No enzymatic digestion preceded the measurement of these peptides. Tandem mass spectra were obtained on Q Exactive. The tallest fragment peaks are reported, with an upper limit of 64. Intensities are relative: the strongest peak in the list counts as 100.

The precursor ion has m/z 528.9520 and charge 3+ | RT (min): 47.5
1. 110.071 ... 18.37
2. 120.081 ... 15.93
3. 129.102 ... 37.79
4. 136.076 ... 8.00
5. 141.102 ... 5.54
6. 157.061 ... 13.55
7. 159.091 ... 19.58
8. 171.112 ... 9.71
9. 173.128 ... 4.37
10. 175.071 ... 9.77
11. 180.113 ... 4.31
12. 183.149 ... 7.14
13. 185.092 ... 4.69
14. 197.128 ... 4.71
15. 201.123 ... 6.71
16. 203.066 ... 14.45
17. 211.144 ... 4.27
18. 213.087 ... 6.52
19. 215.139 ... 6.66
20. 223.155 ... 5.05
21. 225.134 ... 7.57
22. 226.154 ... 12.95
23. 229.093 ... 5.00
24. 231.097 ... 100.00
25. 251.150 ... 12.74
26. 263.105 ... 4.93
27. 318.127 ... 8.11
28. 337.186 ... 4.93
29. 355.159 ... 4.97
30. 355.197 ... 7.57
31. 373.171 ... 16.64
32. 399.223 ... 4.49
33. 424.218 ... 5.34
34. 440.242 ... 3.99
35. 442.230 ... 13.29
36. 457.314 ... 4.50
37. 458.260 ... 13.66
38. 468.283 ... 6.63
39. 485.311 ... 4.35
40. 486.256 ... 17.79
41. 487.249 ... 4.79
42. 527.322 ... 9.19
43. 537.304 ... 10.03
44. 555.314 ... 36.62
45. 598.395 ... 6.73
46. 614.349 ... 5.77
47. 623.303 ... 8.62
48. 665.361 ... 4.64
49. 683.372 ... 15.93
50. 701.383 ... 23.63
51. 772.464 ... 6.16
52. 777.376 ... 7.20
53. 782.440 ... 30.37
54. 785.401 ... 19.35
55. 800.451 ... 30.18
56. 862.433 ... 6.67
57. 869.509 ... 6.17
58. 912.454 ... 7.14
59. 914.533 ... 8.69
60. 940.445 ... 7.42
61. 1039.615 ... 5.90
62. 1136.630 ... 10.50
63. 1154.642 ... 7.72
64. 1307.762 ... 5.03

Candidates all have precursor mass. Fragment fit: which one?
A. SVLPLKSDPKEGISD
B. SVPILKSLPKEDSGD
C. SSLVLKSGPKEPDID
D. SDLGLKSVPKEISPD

D.

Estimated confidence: confident
Peak assignments:
* 231.10 = y2+ +PD
* 318.13 = y3+ +S
* 785.40 = y7+
* 203.07 = b2+ +SD
* 373.17 = b4+ +LG
* 486.26 = b5+ +L
* 614.35 = b6+ +K
* 701.38 = b7+ +S
* 800.45 = b8+ +V
* 1154.64 = b11+ +PKE
* 213.09 = y2-H2O+
* 355.16 = b4-H2O+
* 683.37 = b7-H2O+
* 782.44 = b8-H2O+
* 1136.63 = b11-H2O+
* 175.07 = a2+
* 458.26 = a5+
* 171.11 = internal LG
* 173.13 = internal IS-CO
* 185.09 = internal SP
* 197.13 = internal VP
* 201.12 = internal IS
* 226.15 = internal PK
* 337.19 = internal PKE-H2O
* 355.20 = internal PKE
* 399.22 = internal DLGL
* 468.28 = internal PKEI
* 555.31 = internal PKEIS